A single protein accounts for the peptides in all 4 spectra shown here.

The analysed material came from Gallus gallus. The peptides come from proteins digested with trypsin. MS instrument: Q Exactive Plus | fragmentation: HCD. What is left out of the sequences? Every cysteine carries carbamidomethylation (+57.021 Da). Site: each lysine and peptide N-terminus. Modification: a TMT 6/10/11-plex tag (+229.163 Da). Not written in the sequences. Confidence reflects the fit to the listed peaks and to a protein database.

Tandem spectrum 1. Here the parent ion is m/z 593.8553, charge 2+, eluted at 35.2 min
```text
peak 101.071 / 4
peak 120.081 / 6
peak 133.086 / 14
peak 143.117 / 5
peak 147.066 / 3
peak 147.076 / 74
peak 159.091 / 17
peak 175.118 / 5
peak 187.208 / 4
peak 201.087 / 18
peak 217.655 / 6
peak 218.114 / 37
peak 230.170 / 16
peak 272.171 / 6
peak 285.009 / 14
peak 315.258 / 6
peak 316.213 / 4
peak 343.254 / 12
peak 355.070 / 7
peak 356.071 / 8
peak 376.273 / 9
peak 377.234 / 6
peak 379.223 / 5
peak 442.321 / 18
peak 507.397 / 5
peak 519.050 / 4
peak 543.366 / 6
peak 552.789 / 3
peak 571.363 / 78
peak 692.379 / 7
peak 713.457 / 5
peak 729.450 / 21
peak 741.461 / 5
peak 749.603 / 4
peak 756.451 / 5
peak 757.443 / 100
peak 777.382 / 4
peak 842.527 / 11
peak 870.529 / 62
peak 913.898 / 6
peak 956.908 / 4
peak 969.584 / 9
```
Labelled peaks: 147.08 y1, 218.11 y2, 343.25 b1, 442.32 b2, 571.36 b3, 757.44 b4, 870.53 b5, 969.58 b6, 201.09 y2-NH3, 315.26 a1, 543.37 a3, 729.45 a4, 842.53 a5, 101.07 imm Q, 159.09 imm W, 230.17 tag ion
Interpretation: LVEWIVAQ - firm, 99%

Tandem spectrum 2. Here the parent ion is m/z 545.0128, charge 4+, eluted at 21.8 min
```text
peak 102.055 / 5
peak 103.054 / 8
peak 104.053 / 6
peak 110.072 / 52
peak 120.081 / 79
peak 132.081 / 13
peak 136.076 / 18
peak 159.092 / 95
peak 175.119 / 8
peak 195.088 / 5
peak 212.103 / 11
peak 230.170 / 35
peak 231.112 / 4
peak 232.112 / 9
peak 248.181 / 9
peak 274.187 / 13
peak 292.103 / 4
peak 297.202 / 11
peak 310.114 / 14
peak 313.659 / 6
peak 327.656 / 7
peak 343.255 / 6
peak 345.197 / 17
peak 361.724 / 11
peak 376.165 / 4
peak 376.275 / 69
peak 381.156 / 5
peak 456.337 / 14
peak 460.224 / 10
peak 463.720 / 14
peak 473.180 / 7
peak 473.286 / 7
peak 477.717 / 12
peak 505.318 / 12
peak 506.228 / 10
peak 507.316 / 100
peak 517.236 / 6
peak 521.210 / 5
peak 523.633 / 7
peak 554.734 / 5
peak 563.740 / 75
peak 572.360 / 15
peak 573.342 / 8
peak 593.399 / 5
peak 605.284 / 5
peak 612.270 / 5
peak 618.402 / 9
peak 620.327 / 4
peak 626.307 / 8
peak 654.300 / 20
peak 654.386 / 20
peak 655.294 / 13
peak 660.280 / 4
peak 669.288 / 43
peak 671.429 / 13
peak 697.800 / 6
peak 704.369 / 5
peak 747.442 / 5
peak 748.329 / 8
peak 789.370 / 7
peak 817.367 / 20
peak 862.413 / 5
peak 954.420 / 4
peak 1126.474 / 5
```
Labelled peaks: 376.28 y1, 507.32 y2, 654.39 y3, 345.20 b1, 460.22 b2, 654.30 b4, 327.66 b4^2+, 817.37 b5, 954.42 b6, 477.72 b6^2+, 506.23 b7^2+, 1126.47 b8, 563.74 b8^2+, 376.17 b8^3+, 612.27 b9^2+, 669.29 b10^2+, 554.73 b8-H2O^2+, 660.28 b10-H2O^2+, 626.31 a4, 789.37 a5, 195.09 int. GH, 212.10 int. PN, 310.11 int. DGH, 473.18 int. DGHY, 104.05 imm M, 110.07 imm H, 120.08 imm F, 136.08 imm Y, 159.09 imm W, 230.17 tag ion
Interpretation: N(deam)DGHYHGDPNWFMK - firm, 99%

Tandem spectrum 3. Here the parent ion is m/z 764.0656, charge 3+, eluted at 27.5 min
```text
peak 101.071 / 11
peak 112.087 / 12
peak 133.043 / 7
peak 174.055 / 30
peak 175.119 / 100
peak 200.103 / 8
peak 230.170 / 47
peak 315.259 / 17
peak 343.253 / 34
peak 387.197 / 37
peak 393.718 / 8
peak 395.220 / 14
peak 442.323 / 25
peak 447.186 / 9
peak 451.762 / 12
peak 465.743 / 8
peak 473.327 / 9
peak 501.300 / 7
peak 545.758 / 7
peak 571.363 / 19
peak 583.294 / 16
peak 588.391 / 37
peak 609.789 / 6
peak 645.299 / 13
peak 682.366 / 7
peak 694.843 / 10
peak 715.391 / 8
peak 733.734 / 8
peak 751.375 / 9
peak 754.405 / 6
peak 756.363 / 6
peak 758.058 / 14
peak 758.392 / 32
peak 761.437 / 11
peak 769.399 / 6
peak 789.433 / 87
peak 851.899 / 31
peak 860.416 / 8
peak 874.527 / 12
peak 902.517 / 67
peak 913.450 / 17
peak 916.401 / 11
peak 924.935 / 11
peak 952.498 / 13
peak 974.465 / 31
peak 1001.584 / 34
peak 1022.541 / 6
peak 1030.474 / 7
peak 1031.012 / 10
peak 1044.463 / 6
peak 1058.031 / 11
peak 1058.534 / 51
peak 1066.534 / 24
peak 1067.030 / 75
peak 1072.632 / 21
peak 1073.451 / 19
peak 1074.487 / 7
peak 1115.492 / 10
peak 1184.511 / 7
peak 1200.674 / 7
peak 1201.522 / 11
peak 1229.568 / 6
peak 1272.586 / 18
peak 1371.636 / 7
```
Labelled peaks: 175.12 y1, 387.20 y3, 393.72 y7^2+, 465.74 y9^2+, 545.76 y10^2+, 609.79 y11^2+, 645.30 y12^2+, 694.84 y13^2+, 751.38 y14^2+, 860.42 y15^2+, 924.94 y16^2+, 974.47 y17^2+, 343.25 b1, 442.32 b2, 571.36 b3, 789.43 b4, 902.52 b5, 1001.58 b6, 1072.63 b7, 1200.67 b8, 952.50 b15^2+, 1058.53 b17^2+, 583.29 y5-NH3, 682.37 y6-NH3, 769.40 y7-NH3, 913.45 y9-NH3, 1201.52 y11-NH3, 1272.59 y12-NH3, 1371.64 y13-NH3, 851.90 y15-NH3^2+, 315.26 a1, 761.44 a4, 874.53 a5, 758.06 parent-H2O^3+, 758.39 parent-NH3^3+, 200.10 int. AQ, 447.19 int. VEW(diox), 101.07 imm Q, 112.09 imm R-NH3, 133.04 imm C(cam), 230.17 tag ion
Interpretation: LVEW(diox)IVAQCGSSVGRPDR - good, 90%

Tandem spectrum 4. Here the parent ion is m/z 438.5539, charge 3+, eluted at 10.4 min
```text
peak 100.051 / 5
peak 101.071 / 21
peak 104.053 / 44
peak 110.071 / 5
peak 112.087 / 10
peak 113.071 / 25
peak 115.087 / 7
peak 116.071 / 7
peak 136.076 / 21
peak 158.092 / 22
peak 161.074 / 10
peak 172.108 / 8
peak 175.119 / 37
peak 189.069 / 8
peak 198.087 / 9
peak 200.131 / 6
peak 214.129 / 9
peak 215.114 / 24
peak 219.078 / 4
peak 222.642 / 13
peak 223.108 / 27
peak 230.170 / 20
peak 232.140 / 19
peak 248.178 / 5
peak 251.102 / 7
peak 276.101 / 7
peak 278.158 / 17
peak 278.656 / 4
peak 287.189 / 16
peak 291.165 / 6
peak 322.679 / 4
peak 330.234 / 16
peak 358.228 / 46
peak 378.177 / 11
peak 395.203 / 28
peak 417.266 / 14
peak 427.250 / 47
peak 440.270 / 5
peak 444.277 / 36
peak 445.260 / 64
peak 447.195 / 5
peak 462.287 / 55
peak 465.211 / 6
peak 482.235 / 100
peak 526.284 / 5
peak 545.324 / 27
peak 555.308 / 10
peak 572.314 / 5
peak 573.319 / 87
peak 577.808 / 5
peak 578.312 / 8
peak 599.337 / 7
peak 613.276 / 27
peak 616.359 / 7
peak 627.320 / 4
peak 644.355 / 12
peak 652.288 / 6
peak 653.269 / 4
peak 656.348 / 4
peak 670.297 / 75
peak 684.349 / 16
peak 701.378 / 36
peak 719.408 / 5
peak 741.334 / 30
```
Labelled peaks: 175.12 y1, 232.14 y2, 395.20 y3, 482.24 y4, 613.28 y5, 670.30 y6, 741.33 y7, 287.19 b1, 358.23 b2, 445.26 b3, 573.32 b4, 644.36 b5, 701.38 b6, 158.09 y1-NH3, 214.13 y2-H2O, 215.11 y2-NH3, 378.18 y3-NH3, 465.21 y4-NH3, 652.29 y6-H2O, 653.27 y6-NH3, 427.25 b3-H2O, 555.31 b4-H2O, 684.35 b6-NH3, 330.23 a2, 417.27 a3, 545.32 a4, 616.36 a5, 161.07 int. GM-CO, 189.07 int. GM, 219.08 int. MS, 223.11 int. SY-CO, 251.10 int. SY, 276.10 int. GMS, 101.07 imm Q, 104.05 imm M, 112.09 imm R-NH3, 136.08 imm Y, 230.17 tag ion
Interpretation: GASQAGMSYGR - firm, 99%

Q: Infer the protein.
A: Transgelin (TAGLN, P19966).

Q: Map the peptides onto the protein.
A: LVEWIVAQ (30-37), LVEWIVAQCGSSVGRPDR (30-47), NDGHYHGDPNWFMK (141-154), GASQAGMSYGR (184-194).

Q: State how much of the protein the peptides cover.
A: They cover 43 of 200 residues (22%).